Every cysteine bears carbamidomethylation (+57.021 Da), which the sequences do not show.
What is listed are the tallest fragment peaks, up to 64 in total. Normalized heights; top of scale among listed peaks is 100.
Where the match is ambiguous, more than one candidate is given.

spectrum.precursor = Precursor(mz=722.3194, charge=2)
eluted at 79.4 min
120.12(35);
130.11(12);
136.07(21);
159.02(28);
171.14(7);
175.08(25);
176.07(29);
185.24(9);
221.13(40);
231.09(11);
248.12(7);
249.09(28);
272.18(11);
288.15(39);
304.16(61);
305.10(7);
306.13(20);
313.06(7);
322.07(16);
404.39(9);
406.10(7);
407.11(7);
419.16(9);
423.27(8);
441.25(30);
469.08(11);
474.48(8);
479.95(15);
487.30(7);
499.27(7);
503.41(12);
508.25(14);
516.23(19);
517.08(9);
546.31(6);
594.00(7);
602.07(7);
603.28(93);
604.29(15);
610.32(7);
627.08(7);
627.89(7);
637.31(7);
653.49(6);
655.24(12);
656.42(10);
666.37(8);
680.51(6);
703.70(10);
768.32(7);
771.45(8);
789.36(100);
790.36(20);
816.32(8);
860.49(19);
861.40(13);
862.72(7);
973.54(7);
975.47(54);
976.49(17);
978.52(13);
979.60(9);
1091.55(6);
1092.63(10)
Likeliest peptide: FTGYWWSPDER (0.99)
Modified residues: none; Formula: C69H86N16O19; Monoisotopic mass: 1442.6255 Da; Precursor error: -0.9 ppm; Bond coverage: 9 of 10; Measured neutral mass: 1442.624 Da; Order taken from the database: F1-T2
Fragment annotation:
175.08 → y1
304.16 → y2
419.16 → y3
516.23 → y4
603.28 → y5
789.36 → y6
975.47 → y7
249.09 → b2
306.13 → b3
469.08 → b4
655.24 → b5
499.27 → y4-NH3
771.45 → y6-H2O
231.09 → b2-H2O
288.15 → b3-H2O
637.31 → b5-H2O
221.13 → a2
441.25 → a4
136.07 → Y immonium
159.02 → W immonium
517.08 → y4 iso1
604.29 → y5 iso1
790.36 → y6 iso1
976.49 → y7 iso1

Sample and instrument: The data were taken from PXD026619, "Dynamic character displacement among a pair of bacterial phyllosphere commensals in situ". The study's record names Rhizobium sp. Leaf68 and Sphingomonas sp. Leaf257. The proteins underwent trypsin digestion. Which instrument and fragmentation? Orbitrap Fusion and HCD. Low-resolution MS/MS; allow 0.5 m/z on fragment masses.